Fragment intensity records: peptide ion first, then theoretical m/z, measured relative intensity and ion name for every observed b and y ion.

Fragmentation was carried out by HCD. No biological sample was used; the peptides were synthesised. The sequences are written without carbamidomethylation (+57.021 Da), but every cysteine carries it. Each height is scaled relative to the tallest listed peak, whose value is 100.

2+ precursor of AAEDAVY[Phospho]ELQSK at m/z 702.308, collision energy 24
-----
peak_mz = 143.081 rel = 22 id = b2
peak_mz = 147.113 rel = 3 id = y1
peak_mz = 234.145 rel = 17 id = y2
peak_mz = 272.124 rel = 14 id = b3
peak_mz = 362.203 rel = 11 id = y3
peak_mz = 387.151 rel = 22 id = b4
peak_mz = 458.188 rel = 30 id = b5
peak_mz = 473.718 rel = 8 id = y7²⁺
peak_mz = 475.287 rel = 7 id = y4
peak_mz = 509.236 rel = 8 id = y8²⁺
peak_mz = 557.257 rel = 21 id = b6
peak_mz = 566.750 rel = 5 id = y9²⁺
peak_mz = 604.330 rel = 16 id = y5
peak_mz = 631.271 rel = 23 id = y10²⁺
peak_mz = 666.790 rel = 6 id = y11²⁺
peak_mz = 800.286 rel = 5 id = b7
peak_mz = 847.360 rel = 100 id = y6
peak_mz = 929.329 rel = 5 id = b8
peak_mz = 946.428 rel = 61 id = y7
peak_mz = 1017.465 rel = 37 id = y8
peak_mz = 1042.413 rel = 5 id = b9
peak_mz = 1132.492 rel = 38 id = y9
peak_mz = 1170.471 rel = 5 id = b10
peak_mz = 1257.504 rel = 1 id = b11
peak_mz = 1261.535 rel = 6 id = y10
-----

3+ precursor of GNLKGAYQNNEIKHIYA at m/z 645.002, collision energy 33
-----
peak_mz = 172.072 rel = 72 id = b2
peak_mz = 253.118 rel = 100 id = y2
peak_mz = 285.156 rel = 26 id = b3
peak_mz = 352.690 rel = 4 id = b7²⁺
peak_mz = 366.202 rel = 4 id = y3
peak_mz = 372.724 rel = 2 id = y6²⁺
peak_mz = 416.719 rel = 4 id = b8²⁺
peak_mz = 437.245 rel = 2 id = y7²⁺
peak_mz = 470.272 rel = 11 id = b5
peak_mz = 473.741 rel = 2 id = b9²⁺
peak_mz = 503.261 rel = 21 id = y4
peak_mz = 530.762 rel = 4 id = b10²⁺
peak_mz = 541.309 rel = 36 id = b6
peak_mz = 551.288 rel = 2 id = y9²⁺
peak_mz = 595.283 rel = 6 id = b11²⁺
peak_mz = 615.317 rel = 4 id = y10²⁺
peak_mz = 631.356 rel = 17 id = y5
peak_mz = 696.849 rel = 4 id = y11²⁺
peak_mz = 704.373 rel = 34 id = b7
peak_mz = 744.440 rel = 13 id = y6
peak_mz = 760.878 rel = 9 id = y13²⁺
peak_mz = 784.402 rel = 21 id = b14²⁺
peak_mz = 824.926 rel = 6 id = y14²⁺
peak_mz = 832.431 rel = 26 id = b8
peak_mz = 840.944 rel = 19 id = b15²⁺
peak_mz = 873.483 rel = 6 id = y7
peak_mz = 881.468 rel = 2 id = y15²⁺
peak_mz = 946.474 rel = 6 id = b9
peak_mz = 987.526 rel = 4 id = y8
peak_mz = 1101.569 rel = 9 id = y9
peak_mz = 1189.560 rel = 4 id = b11
peak_mz = 1302.644 rel = 4 id = b12
peak_mz = 1430.739 rel = 6 id = b13
-----

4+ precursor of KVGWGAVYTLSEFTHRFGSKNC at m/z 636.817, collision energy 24
-----
peak_mz = 179.048 rel = 100 id = y1
peak_mz = 481.758 rel = 6 id = b9²⁺
peak_mz = 490.558 rel = 6 id = y12³⁺
peak_mz = 528.253 rel = 6 id = y13³⁺
peak_mz = 553.762 rel = 6 id = y9²⁺
peak_mz = 561.935 rel = 12 id = y14³⁺
peak_mz = 599.330 rel = 12 id = b6
peak_mz = 616.290 rel = 19 id = y15³⁺
peak_mz = 627.296 rel = 25 id = y10²⁺
peak_mz = 691.817 rel = 19 id = y11²⁺
peak_mz = 698.398 rel = 25 id = b7
peak_mz = 735.333 rel = 88 id = y12²⁺
peak_mz = 773.032 rel = 12 id = y20³⁺
peak_mz = 791.875 rel = 38 id = y13²⁺
peak_mz = 806.055 rel = 12 id = y21³⁺
peak_mz = 842.399 rel = 31 id = y14²⁺
peak_mz = 861.462 rel = 12 id = b8
peak_mz = 923.931 rel = 19 id = y15²⁺
peak_mz = 962.509 rel = 12 id = b9
-----

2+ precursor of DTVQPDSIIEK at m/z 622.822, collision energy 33
-----
peak_mz = 147.113 rel = 8 id = y1
peak_mz = 217.082 rel = 29 id = b2
peak_mz = 276.155 rel = 10 id = y2
peak_mz = 316.150 rel = 10 id = b3
peak_mz = 389.239 rel = 23 id = y3
peak_mz = 401.221 rel = 5 id = y7²⁺
peak_mz = 444.209 rel = 2 id = b4
peak_mz = 502.324 rel = 5 id = y4
peak_mz = 541.262 rel = 2 id = b5
peak_mz = 589.356 rel = 17 id = y5
peak_mz = 704.383 rel = 7 id = y6
peak_mz = 801.435 rel = 100 id = y7
peak_mz = 929.494 rel = 7 id = y8
peak_mz = 1028.562 rel = 4 id = y9
-----